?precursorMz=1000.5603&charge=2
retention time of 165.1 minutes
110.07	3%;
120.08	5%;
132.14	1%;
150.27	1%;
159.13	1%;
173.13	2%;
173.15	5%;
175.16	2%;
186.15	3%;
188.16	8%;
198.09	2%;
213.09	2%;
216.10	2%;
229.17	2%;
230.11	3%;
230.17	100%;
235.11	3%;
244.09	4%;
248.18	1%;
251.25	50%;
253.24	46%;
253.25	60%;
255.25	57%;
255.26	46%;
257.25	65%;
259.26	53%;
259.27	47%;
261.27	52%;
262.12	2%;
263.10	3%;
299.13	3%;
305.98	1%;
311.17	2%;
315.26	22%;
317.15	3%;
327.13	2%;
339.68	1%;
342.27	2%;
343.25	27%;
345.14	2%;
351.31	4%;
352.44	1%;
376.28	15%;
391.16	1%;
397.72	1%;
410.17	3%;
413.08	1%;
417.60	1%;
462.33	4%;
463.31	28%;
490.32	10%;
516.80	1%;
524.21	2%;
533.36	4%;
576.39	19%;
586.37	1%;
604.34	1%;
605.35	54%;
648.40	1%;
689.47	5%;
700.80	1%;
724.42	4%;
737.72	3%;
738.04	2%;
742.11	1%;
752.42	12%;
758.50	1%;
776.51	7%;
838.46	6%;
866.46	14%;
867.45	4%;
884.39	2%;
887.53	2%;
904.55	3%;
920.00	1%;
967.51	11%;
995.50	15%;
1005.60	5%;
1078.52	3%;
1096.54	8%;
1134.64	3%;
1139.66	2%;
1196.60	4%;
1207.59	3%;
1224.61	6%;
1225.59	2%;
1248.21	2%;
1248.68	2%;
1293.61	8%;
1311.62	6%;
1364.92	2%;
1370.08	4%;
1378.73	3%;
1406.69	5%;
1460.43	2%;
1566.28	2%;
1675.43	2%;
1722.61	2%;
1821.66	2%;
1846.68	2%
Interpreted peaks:
376.28,y1
463.31,y2
576.39,y3
689.47,y4
776.51,y5
904.55,y6
1005.60,y7
1134.64,y8
1248.68,y9
343.25,b1
490.32,b2
605.35,b3
752.42,b4
866.46,b5
995.50,b6
1096.54,b7
1224.61,b8
1311.62,b9
758.50,y5-H2O
887.53,y6-NH3
1378.73,y10-NH3
1078.52,b7-H2O
1207.59,b8-NH3
1293.61,b9-H2O
1406.69,b10-H2O
315.26,a1
462.33,a2
724.42,a4
838.46,a5
967.51,a6
299.13,int. TQS-H2O
317.15,int. TQS
327.13,int. NET-H2O
345.14,int. NET
391.16,int. FNE
524.21,int. FDFN
120.08,Imm-F
230.17,whole tag
Best hit: [TMT6plex]-LFDFNETQSIISK[TMT6plex] - 0.99
PTMs: a TMT 6/10/11-plex tag on the N-terminus and a TMT 6/10/11-plex tag on K13 | Error: +1.4 ppm | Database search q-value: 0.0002 | Order not shown by the fragments: none

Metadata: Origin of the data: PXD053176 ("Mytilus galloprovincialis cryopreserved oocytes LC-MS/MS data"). The sample was obtained from Mytilus galloprovincialis. Digestion enzyme: trypsin. Acquisition was done on LTQ Orbitrap Elite.